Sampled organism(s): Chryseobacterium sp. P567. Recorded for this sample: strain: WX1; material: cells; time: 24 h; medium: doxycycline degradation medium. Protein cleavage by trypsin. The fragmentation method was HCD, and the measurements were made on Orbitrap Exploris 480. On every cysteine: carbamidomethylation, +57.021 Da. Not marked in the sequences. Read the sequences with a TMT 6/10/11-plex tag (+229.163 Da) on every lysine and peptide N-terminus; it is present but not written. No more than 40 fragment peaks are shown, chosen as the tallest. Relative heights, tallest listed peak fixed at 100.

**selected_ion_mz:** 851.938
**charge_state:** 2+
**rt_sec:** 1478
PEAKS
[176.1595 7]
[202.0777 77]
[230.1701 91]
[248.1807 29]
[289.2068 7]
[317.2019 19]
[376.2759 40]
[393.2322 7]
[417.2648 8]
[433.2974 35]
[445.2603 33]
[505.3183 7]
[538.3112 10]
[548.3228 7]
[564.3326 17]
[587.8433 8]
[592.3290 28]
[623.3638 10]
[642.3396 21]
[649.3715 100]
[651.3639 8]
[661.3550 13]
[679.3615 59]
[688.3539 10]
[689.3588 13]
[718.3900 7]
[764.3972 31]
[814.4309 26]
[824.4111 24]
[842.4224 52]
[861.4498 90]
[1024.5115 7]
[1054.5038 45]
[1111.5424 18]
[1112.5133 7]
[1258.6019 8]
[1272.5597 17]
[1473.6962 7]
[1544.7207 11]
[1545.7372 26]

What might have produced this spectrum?
SQFSYPN[+0.9840]GSEK
P(correct): 0.99

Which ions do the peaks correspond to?
y1 376.2759, y2 505.3183, y4 649.3715, y5 764.3972, y6 861.4498, y7 1024.5115, b1 317.2019, b2 445.2603, b3 592.3290, b4 679.3615, b5 842.4224, b7 1054.5038, b4-18 661.3550, b5-18 824.4111, a1 289.2068, a2 417.2648, a3 564.3326, a4 651.3639, a5 814.4309, intact tag 230.1701

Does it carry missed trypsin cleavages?
None.

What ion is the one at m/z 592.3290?
m/z 592.3290 represents b3, namely the first 3 residues (SQF), charge 1+.